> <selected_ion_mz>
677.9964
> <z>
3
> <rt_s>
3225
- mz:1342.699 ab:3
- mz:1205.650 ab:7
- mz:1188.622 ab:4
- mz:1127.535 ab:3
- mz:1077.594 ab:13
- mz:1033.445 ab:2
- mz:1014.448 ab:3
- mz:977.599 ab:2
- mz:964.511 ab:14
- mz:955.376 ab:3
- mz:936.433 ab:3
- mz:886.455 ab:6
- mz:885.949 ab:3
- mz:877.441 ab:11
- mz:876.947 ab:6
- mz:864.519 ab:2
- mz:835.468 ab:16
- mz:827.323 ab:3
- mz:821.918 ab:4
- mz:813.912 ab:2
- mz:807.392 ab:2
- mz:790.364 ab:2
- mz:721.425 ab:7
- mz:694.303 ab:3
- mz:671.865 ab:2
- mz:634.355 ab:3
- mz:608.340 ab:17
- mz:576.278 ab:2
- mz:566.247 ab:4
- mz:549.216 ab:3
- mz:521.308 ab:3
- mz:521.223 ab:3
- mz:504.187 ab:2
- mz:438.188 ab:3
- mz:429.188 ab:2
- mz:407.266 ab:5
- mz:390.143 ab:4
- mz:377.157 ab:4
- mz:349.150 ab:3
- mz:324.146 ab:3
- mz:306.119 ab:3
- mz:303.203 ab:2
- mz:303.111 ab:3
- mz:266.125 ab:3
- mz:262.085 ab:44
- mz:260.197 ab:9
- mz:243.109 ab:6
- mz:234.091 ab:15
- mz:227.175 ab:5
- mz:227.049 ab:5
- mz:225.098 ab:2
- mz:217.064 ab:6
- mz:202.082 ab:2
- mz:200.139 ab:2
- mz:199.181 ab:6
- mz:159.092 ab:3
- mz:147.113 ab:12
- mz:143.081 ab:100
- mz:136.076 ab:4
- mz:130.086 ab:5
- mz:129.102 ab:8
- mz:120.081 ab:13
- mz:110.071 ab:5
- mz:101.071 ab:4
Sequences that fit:
- [+43.0058]-SMQNWHQLENLSNFIK - 0.99
Modified residues: carbamylation on the N-terminus; Explained intensity: 61%; Bond coverage: 14 of 15; Protein's organism: Homo sapiens; Observed mass: 2030.967 Da; Residues the ladder does not order: S1-M2
Ion assignments: {"y(1)+ +K": 147.113, "y(2)+ +I": 260.197, "y(3)+ +F": 407.266, "y(4)+ +N": 521.308, "y(5)+ +S": 608.340, "y(6)+ +L": 721.425, "y(7)+ +N": 835.468, "y(8)+ +E": 964.511, "y(9)+ +L": 1077.594, "y(10)+ +Q": 1205.650, "y(11)+ +H": 1342.699, "y(11)++": 671.865, "y(13)++ +NW": 821.918, "y(14)++ +Q": 885.949, "b(2)+ +[+43.0058]-SM": 262.085, "b(3)+ +Q": 390.143, "b(4)+ +N": 504.187, "b(6)+ +WH": 827.323, "b(7)+ +Q": 955.376, "y(1)-H2O+": 129.102, "y(1)-NH3+": 130.086, "y(10)-NH3+": 1188.622, "y(14)-H2O++": 876.947, "y(14)-NH3++": 877.441, "a(2)+": 234.091, "internal SN": 202.082, "internal QN": 243.109, "internal HQ": 266.125, "internal WH": 324.146, "internal SNF": 349.150, "internal QNW": 429.188, "internal NWH": 438.188, "internal QNWH": 566.247, "imm(Q)": 101.071, "imm(H)": 110.071, "imm(F)": 120.081, "imm(W)": 159.092, "y(14)++ isotope": 886.455}

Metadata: Source organism: Homo sapiens. Conditions of this sample: clinical group: histologically normal; time: adult; material: CD4+ T cells; extract: SDS-PAGE gel protein fractionation; method: gel fractionation, LTQ Orbitrap Velos; fraction: 20. Digestion protease: trypsin. Fragmentation used: HCD.